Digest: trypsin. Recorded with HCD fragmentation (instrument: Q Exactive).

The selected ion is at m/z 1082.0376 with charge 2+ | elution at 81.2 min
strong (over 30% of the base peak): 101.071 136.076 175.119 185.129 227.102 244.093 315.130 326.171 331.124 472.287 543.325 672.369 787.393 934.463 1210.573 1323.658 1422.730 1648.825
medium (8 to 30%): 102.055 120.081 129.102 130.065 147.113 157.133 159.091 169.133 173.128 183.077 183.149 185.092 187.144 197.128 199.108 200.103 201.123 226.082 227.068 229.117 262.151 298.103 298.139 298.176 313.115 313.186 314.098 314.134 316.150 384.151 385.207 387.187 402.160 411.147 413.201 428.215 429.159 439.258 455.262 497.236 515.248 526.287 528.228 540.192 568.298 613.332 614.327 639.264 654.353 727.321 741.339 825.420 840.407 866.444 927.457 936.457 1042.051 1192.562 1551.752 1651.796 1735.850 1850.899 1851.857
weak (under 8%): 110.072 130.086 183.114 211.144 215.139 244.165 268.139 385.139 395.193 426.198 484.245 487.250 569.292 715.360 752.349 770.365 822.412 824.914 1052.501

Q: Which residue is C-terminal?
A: It is arginine (R).

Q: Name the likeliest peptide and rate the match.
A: IAQDSPEVLEFFDEAPISR (prob. 99%)

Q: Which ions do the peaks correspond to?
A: 1323.658 = y11, 1648.825 = y14, 472.287 = y4, 1210.573 = y10, 672.369 = y6, 543.325 = y5, 101.071 = imm. Q, 934.463 = y8, 227.102 = int. PE, 326.171 = int. PEV, 244.093 = int. QD, 787.393 = y7, 175.119 = y1, 185.129 = b2, 1422.730 = y12, 331.124 = int. QDS, 315.130 = int. AQD, 200.103 = int. AQ, 313.186 = b3, 120.081 = imm. F, 1735.850 = y15, 298.139 = int. EAP, 402.160 = int. AQDS, 313.115 = int. QDS-H2O, 157.133 = a2, 262.151 = y2, 515.248 = b5, 428.215 = b4, 1192.562 = y10-H2O, 173.128 = int. IS-CO, 455.262 = y4-NH3, 201.123 = int. IS, 229.117 = int. EV, 840.407 = b8, 413.201 = int. SPEV, 1850.899 = y16, 439.258 = int. PEVL, 1551.752 = y13, 185.092 = int. SP, 183.149 = int. PI-CO, 429.159 = int. DSPE, 199.108 = int. PE-CO, 314.134 = int. SPE, 298.176 = int. PIS, 497.236 = b5-H2O, 741.339 = b7, 654.353 = y6-H2O, 568.298 = int. PEVLE, 825.420 = y14(2+)+i, 102.055 = imm. E, 936.457 = b9-NH3, 824.914 = y14(2+), 770.365 = y7-NH3, 487.250 = a5, 211.144 = int. PI, 183.114 = int. IS-H2O

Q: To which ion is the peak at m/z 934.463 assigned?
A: The annotation at m/z 934.463 is y8, which stands for the last 8 residues (FDEAPISR), charge 1+.